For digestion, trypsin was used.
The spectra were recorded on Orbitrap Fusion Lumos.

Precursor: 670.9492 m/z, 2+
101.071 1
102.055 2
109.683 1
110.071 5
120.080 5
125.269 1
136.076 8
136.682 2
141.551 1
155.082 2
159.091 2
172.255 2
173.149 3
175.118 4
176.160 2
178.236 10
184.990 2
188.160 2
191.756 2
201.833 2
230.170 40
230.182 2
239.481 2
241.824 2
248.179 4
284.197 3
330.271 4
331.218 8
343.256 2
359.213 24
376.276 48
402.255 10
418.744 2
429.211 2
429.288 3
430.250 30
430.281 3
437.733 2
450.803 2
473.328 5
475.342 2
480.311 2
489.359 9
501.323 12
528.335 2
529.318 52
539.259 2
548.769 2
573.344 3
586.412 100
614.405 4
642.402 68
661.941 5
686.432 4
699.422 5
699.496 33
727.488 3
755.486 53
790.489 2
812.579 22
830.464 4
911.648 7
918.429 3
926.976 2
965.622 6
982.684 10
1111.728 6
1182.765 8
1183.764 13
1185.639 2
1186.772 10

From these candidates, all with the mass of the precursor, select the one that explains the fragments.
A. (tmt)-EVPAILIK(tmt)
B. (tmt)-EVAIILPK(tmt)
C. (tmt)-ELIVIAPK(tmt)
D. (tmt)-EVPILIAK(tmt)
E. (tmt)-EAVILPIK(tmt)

E, namely (tmt)-EAVILPIK(tmt). Compare the matched b and y ions: 5 for A, 11 for B, 5 for C, 4 for D and 13 for E.

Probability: 99%
Labelled peaks:
immonium E: 102.055
cleaved tag: 230.170
internal-AVI: 284.197
a1: 331.218
b1: 359.213
y1: 376.276
a2: 402.255
b2: 430.250
y2: 489.359
a3: 501.323
b3: 529.318
y3: 586.412
a4: 614.405
b4: 642.402
precursor-H2O 2+: 661.941
y4: 699.496
a5: 727.488
b5: 755.486
y5: 812.579
y6: 911.648
b7: 965.622
y7: 982.684